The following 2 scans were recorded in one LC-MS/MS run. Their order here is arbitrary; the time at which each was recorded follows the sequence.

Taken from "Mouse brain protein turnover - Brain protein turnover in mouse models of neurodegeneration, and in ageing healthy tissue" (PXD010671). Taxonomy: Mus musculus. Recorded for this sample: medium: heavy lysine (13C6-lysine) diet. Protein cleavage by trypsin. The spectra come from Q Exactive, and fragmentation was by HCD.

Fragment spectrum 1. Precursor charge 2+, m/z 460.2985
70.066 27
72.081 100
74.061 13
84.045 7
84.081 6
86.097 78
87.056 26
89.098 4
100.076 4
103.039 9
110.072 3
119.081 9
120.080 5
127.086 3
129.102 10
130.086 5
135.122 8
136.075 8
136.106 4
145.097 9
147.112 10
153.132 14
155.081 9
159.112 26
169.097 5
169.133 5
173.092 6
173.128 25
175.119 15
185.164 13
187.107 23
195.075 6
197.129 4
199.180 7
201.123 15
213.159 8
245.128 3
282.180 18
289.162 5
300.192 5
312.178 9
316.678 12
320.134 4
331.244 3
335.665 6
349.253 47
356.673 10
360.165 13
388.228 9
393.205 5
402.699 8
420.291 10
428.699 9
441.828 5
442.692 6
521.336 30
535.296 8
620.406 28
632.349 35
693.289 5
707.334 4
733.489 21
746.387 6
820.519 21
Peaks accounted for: 72.08: imm. V, 86.10: imm. L/I, 349.25: y3, 521.34: y5, 620.41: y6, 70.07: imm. P, 159.11: a2, 173.13: int(SL-CO), 187.11: b2, 733.49: y7, 820.52: y8, 282.18: b3-H2O, 201.12: int(SL), 153.13: y1, 185.16: int(LV-CO), 74.06: imm. T, 420.29: y4, 155.08: int(TA-H2O), 145.10: int(TA-CO), 213.16: int(LV), 135.12: y1-H2O, 173.09: int(TA), 169.13: int(PV-CO), 169.10: b2-H2O, 300.19: b3, 197.13: int(PV), 136.11: y1-NH3, 331.24: y3-H2O
Possible sequences:
#1 VSLVTAPVK[+6.0201]: 0.99
RT: 36.1 min

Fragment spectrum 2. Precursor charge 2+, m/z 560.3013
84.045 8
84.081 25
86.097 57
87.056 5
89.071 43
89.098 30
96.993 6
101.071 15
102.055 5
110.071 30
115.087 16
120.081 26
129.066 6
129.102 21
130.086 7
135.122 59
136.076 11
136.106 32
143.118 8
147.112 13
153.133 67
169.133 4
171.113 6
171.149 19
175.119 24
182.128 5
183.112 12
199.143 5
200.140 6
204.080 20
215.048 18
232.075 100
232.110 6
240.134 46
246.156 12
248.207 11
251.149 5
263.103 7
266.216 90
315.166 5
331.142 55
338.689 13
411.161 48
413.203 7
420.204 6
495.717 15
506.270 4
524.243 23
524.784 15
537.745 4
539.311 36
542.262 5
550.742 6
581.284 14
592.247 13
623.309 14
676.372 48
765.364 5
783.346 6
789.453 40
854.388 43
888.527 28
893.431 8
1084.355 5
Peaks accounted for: 232.08: b2, 266.22: y2, 153.13: y1, 135.12: y1-H2O, 86.10: imm. L/I, 331.14: b3, 411.16: int(HGTD), 676.37: y6, 854.39: b8, 789.45: y7, 539.31: y5, 136.11: y1-NH3, 110.07: imm. H, 888.53: y8, 204.08: a2, 524.78: y9++, 581.28: b5, 338.69: y6++, 248.21: y2-H2O, 251.15: int(IH)
Possible sequences:
#1 AC[+57.0215]VIHGTDLK[+6.0201]: 0.99
RT: 36.8 min